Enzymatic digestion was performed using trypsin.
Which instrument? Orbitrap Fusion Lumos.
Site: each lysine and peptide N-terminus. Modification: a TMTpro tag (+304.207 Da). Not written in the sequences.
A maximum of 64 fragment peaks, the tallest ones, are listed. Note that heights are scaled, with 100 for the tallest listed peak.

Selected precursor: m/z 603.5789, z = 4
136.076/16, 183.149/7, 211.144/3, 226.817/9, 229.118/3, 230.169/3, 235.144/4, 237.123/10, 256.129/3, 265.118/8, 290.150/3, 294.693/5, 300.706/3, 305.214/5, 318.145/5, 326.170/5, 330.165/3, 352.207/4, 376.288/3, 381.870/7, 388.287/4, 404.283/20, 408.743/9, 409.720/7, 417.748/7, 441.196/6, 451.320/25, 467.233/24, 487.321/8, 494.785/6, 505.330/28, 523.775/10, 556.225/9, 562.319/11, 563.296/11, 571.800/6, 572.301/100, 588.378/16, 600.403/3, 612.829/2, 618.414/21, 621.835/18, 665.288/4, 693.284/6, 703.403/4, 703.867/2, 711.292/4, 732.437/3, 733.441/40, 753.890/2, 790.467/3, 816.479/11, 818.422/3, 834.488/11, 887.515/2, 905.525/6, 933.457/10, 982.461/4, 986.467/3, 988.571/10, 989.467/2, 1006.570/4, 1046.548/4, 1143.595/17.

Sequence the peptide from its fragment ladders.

Charge 4+ and m/z 603.5789 put the neutral mass of the precursor at 2410.286 Da.

y fragments, read from the C-terminus, starting with one water and one proton (19.018):
y1 451.320: +432.302 = K(+304.21)
y2 588.378: +137.058 = H
y3 703.403: +115.025 = D
y5 933.457: +230.054 = tentatively D + D
y6 1046.548: +113.091 = L/I
y7 1143.595: +97.047 = P
Gap from the last y ion to MH+: 1267.70 = a gap, not read here

b series read N-terminus first; origin at a proton (1.007):
b1 404.283: +403.276 = V with the terminal +304.21
b2 505.330: +101.047 = T
b3 618.414: +113.084 = L/I
b4 733.441: +115.027 = D
b5 834.488: +101.047 = T
b6 905.525: +71.037 = A
b7 1006.570: +101.045 = T

Joining the ladders at b 1006.570 and y 1143.595: 262.14 = a gap consistent with V + Y

Sequence with mass gaps: VTLDTAT<gap 262.14>PL<gap 230.054>DHK. Leu and Ile weigh the same, so both are written L.

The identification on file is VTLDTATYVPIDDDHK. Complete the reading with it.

- YV: calculated 262.132, observed 262.14
- DD: calculated 230.054, observed 230.054
Whole peptide: calculated 2410.288 Da, measured 2410.286.

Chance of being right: 99%
Marked peaks:
451.320  y1
588.378  y2
294.693  y2^2+
703.403  y3
352.207  y3^2+
409.720  y4^2+
933.457  y5
467.233  y5^2+
1046.548  y6
523.775  y6^2+
1143.595  y7
572.301  y7^2+
381.870  y7^3+
621.835  y8^2+
753.890  y10^2+
404.283  b1
505.330  b2
618.414  b3
733.441  b4
834.488  b5
905.525  b6
1006.570  b7
563.296  y7-H2O^2+
612.829  y8-H2O^2+
487.321  b2-H2O
600.403  b3-H2O
816.479  b5-H2O
887.515  b6-H2O
988.571  b7-H2O
376.288  a1
183.149  internal-PI-CO
211.144  internal-PI
229.118  internal-LD
237.123  internal-TY-CO
265.118  internal-TY
326.170  internal-PID
330.165  internal-TLD
441.196  internal-PIDD
556.225  internal-PIDDD
693.284  internal-PIDDDH
136.076  immonium Y
305.214  cleaved tag